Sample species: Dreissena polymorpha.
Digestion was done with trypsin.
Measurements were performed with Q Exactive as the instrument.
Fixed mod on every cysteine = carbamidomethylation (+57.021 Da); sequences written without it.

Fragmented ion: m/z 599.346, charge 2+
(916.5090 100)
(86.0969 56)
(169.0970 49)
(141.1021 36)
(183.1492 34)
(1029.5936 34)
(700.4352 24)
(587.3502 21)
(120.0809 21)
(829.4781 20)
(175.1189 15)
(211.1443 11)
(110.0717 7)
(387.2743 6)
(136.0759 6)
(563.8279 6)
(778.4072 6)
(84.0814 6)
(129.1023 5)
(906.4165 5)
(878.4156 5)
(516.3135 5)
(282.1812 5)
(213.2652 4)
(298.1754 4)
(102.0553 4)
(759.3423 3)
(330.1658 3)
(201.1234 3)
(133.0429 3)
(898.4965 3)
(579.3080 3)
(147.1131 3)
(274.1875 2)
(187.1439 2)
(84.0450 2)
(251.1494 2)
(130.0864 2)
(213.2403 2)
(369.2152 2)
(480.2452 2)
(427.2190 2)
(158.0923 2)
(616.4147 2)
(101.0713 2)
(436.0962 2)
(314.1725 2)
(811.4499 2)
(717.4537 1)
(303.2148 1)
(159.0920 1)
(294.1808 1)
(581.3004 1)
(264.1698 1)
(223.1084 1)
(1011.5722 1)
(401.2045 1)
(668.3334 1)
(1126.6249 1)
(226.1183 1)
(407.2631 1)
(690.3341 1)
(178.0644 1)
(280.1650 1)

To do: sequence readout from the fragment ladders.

For precursor m/z 599.346 and charge 2+: neutral mass 1196.677 Da.

y series (read from the C-terminus; start 19.018, water plus a proton):
y1 175.1189: +156.1011 = R
y2 274.1875: +99.0686 = V
y3 387.2743: +113.0868 = L/I
y4 516.3135: +129.0392 = E
y5 587.3502: +71.0367 = A
y6 700.4352: +113.0850 = L/I
y7 829.4781: +129.0429 = E
y8 916.5090: +87.0309 = S
y9 1029.5936: +113.0846 = L/I
The gap from the last y ion to the whole peptide (MH+) is 168.09, which corresponds to perhaps A + P (order unknown)

The b series is read from the N-terminus and starts from a proton (1.007):
b2 169.0970: +168.0897 = perhaps A + P (order unknown)
b3 282.1812: +113.0842 = L/I
b4 369.2152: +87.0340 = S

Partial sequence: [gap 168.0897]LSELAELVR. Mass does not tell L from I, so L stands for either.

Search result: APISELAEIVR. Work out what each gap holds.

The gap of 168.0897 is AP, calculated 168.090.
Calculated mass 1196.676 Da; observed 1196.677 Da.

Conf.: secure, 99%
Fragment assignments:
175.1189 → y1
274.1875 → y2
387.2743 → y3
516.3135 → y4
587.3502 → y5
294.1808 → y5^2
700.4352 → y6
829.4781 → y7
916.5090 → y8
1029.5936 → y9
563.8279 → y10^2
169.0970 → b2
282.1812 → b3
369.2152 → b4
158.0923 → y1-NH3
898.4965 → y8-H2O
264.1698 → b3-H2O
480.2452 → b5-H2O
141.1021 → a2
183.1492 → internal PI-CO
201.1234 → internal IS
211.1443 → internal PI
280.1650 → internal PIS-H2O
298.1754 → internal PIS
314.1725 → internal ELA
330.1658 → internal ISE
401.2045 → internal SELA
427.2190 → internal PISE
84.0450 → Imm-E-H2O
86.0969 → Imm-L/I
102.0553 → Imm-E